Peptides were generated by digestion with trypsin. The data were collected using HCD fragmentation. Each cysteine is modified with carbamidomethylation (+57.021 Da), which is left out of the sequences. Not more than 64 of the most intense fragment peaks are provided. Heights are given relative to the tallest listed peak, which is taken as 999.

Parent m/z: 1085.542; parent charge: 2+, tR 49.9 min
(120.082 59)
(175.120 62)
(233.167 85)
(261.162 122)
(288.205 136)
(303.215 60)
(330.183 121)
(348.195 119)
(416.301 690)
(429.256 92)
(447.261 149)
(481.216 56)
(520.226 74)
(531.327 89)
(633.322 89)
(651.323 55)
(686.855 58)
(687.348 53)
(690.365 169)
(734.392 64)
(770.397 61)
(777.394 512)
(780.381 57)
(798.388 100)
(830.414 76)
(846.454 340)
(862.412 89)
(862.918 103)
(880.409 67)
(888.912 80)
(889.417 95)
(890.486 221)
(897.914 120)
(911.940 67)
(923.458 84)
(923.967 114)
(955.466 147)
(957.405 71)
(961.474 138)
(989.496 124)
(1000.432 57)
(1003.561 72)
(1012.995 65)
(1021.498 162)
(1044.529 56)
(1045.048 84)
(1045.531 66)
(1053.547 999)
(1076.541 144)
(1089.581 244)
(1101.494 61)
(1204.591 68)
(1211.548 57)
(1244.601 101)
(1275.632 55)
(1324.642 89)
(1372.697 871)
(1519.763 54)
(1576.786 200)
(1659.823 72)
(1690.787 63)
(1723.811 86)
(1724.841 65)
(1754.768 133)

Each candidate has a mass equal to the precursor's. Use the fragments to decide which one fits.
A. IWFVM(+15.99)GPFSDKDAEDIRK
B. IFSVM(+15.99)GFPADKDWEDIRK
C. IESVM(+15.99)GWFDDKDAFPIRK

B
Match counts for b and y ions: 7 for A, 23 for B and 3 for C.

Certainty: confident, 99%
Fragment ions: 1053.547 -> precursor-CH4SO++; 1372.697 -> y(11); 416.301 -> y(3); 846.454 -> y(6); 1089.581 -> y(8); 1576.786 -> y(13); 447.261 -> b(4); 955.466 -> y(16)++; 1076.541 -> precursor-H2O++; 961.474 -> y(7); 1754.768 -> b(15); 261.162 -> b(2); 330.183 -> b(3)-H2O; 348.195 -> b(3); 862.918 -> y(14)++ iso1; 798.388 -> b(7); 429.256 -> b(4)-H2O; 862.412 -> y(14)++; 633.322 -> b(6)-H2O; 531.327 -> y(4); 1324.642 -> b(12); 1723.811 -> y(14); 233.167 -> a(2); 830.414 -> y(14)-CH4SO++; 1659.823 -> y(14)-CH4SO; 1204.591 -> y(9); 911.940 -> y(15)++; 734.392 -> b(7)-CH4SO; 1690.787 -> b(15)-CH4SO; 770.397 -> a(7); 303.215 -> y(2); 120.082 -> immonium F; 686.855 -> y(11)++; 780.381 -> b(7)-H2O; 481.216 -> internal FSVM(+15.99); 651.323 -> b(6); 1275.632 -> y(10); 1519.763 -> y(12)